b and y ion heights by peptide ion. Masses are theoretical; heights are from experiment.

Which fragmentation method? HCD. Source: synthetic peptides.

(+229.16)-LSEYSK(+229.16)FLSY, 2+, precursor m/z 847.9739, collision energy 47
182.081 4 y(1)
269.113 5 y(2)
343.254 59 b(1)
430.286 50 b(2)
559.329 100 b(3)
583.845 14 b(6)(2+)
657.379 4 b(7)(2+)
722.392 41 b(4)
809.424 28 b(5)
886.524 5 y(5)
973.556 6 y(6)
1136.619 2 y(7)

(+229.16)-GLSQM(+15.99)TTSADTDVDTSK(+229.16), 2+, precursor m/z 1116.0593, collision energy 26
287.192 10 b(1)
376.276 27 y(1)
400.276 23 b(2)
463.308 21 y(2)
487.308 18 b(3)
564.355 100 y(3)
615.366 27 b(4)
679.382 24 y(4)
762.402 11 b(5)
778.451 50 y(5)
863.449 10 b(6)
893.478 12 y(6)
964.497 11 b(7)
994.525 57 y(7)
1051.529 9 b(8)
1109.552 20 y(8)
1122.566 7 b(9)
1180.589 18 y(9)
1237.593 23 b(10)
1267.621 24 y(10)
1338.641 3 b(11)
1368.669 23 y(11)
1453.668 19 b(12)
1469.717 16 y(12)
1552.736 12 b(13)
1616.752 5 y(13)
1667.763 20 b(14)
1768.811 5 b(15)
1831.843 4 y(15)
1855.843 2 b(16)

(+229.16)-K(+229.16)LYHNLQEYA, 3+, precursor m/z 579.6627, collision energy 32
253.118 22 y(2)
294.218 3 b(1)(2+)
350.760 2 b(2)(2+)
432.291 13 b(3)(2+)
500.821 56 b(4)(2+)
557.842 100 b(5)(2+)
587.428 4 b(1)
614.384 70 b(6)(2+)
678.414 45 b(7)(2+)
700.512 2 b(2)
742.935 46 b(8)(2+)
863.576 3 b(3)

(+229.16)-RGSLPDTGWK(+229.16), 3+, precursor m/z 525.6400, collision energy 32
265.666 4 b(3)(2+)
281.681 3 y(2)(2+)
322.208 5 b(4)(2+)
370.734 5 b(5)(2+)
376.276 27 y(1)
428.248 100 b(6)(2+)
466.756 9 y(6)(2+)
478.772 14 b(7)(2+)
507.283 13 b(8)(2+)
562.355 15 y(2)
600.322 7 b(9)(2+)
619.377 23 y(3)
643.409 8 b(4)
720.424 38 y(4)
835.451 5 y(5)
855.489 7 b(6)
932.504 5 y(6)
956.536 2 b(7)
1013.558 5 b(8)

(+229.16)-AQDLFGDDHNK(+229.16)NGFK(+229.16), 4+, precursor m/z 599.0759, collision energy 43
301.207 16 b(1)
376.276 30 y(1)
429.266 17 b(2)
434.928 2 y(7)(3+)
523.344 6 y(2)
526.337 9 y(5)(2+)
544.293 100 b(3)
580.366 12 y(3)
583.358 14 y(6)(2+)
614.793 2 b(9)(2+)
651.888 6 y(7)(2+)
657.377 22 b(4)
694.409 8 y(4)
709.401 4 y(8)(2+)
795.425 3 y(10)(2+)
804.445 4 b(5)
861.467 2 b(6)
976.494 4 b(7)
1091.521 7 b(8)

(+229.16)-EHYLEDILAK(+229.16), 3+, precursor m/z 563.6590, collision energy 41
248.639 13 b(2)(2+)
330.171 33 b(3)(2+)
359.213 20 b(1)
376.276 33 y(1)
386.713 13 b(4)(2+)
447.313 73 y(2)
451.234 13 b(5)(2+)
496.272 100 b(2)
508.748 42 b(6)(2+)
560.397 44 y(3)
659.335 38 b(3)
673.481 7 y(4)
772.419 6 b(4)
788.508 5 y(5)
901.462 3 b(5)
917.551 3 y(6)
1016.489 15 b(6)

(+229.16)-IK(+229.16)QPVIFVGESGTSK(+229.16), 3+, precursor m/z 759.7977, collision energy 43
343.254 13 b(1)
350.760 20 b(2)(2+)
376.276 20 y(1)
414.789 100 b(3)(2+)
463.308 41 y(2)
512.850 92 b(5)(2+)
564.355 7 y(3)
569.392 31 b(6)(2+)
621.377 11 y(4)
642.926 8 b(7)(2+)
700.512 9 b(2)
708.409 12 y(5)
828.571 10 b(3)
837.452 3 y(6)
894.473 13 y(7)
925.624 1 b(4)
993.541 4 y(8)
1024.692 5 b(5)
1137.776 2 b(6)
1140.610 2 y(9)

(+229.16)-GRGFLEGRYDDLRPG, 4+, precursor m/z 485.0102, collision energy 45
173.092 82 y(2)
222.150 14 b(2)(2+)
250.661 8 b(3)(2+)
287.192 10 b(1)
324.195 11 b(4)(2+)
329.193 10 y(3)
368.215 10 b(8)(3+)
380.737 12 b(5)(2+)
442.277 100 y(4)
445.258 22 b(6)(2+)
460.912 27 b(10)(3+)
473.769 14 b(7)(2+)
499.255 35 b(11)(3+)
524.762 11 y(9)(2+)
536.949 3 b(12)(3+)
557.304 20 y(5)
589.283 6 y(10)(2+)
645.826 4 y(11)(2+)
672.331 13 y(6)
690.865 3 b(10)(2+)
748.378 5 b(11)(2+)
804.920 3 b(12)(2+)
835.394 8 y(7)
946.531 2 b(7)

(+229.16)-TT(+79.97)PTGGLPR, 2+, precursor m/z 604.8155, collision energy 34
175.119 6 y(1)
272.172 8 y(2)
331.218 8 b(1)
385.256 1 y(3)
442.277 2 y(4)
499.299 5 y(5)
512.232 20 b(2)
697.399 100 y(7)
824.375 2 b(6)
937.459 5 b(7)

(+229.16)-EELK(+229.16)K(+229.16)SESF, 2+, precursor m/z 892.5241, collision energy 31
359.213 15 b(1)
488.255 20 b(2)
592.358 6 y(6)(2+)
601.339 9 b(3)
648.900 19 y(7)(2+)
658.431 38 b(5)(2+)
701.947 21 b(6)(2+)
713.421 29 y(8)(2+)
766.469 100 b(7)(2+)
809.985 55 b(8)(2+)
826.451 24 y(5)
958.597 21 b(4)
1183.709 17 y(6)
1296.793 18 y(7)
1425.835 21 y(8)

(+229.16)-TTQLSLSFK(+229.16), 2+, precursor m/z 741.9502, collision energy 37
331.218 52 b(1)
376.276 100 y(1)
432.266 33 b(2)
523.344 39 y(2)
560.324 77 b(3)
610.376 65 y(3)
673.408 42 b(4)
723.460 27 y(4)
760.440 44 b(5)
810.492 56 y(5)
873.524 22 b(6)
923.576 23 y(6)
960.556 24 b(7)
1051.635 13 y(7)
1107.625 7 b(8)
1152.683 16 y(8)

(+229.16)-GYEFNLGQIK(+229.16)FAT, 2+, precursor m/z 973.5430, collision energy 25
287.192 4 b(1)
450.255 8 b(2)
579.298 19 b(3)
695.429 22 y(4)
726.366 8 b(4)
804.961 65 b(10)(2+)
808.513 9 y(5)
840.409 11 b(5)
878.495 66 b(11)(2+)
914.014 100 b(12)(2+)
936.572 6 y(6)
953.493 22 b(6)
993.593 24 y(7)
1010.514 5 b(7)
1106.677 5 y(8)
1138.573 12 b(8)
1220.720 10 y(9)
1251.657 11 b(9)
1367.788 10 y(10)
1496.831 3 y(11)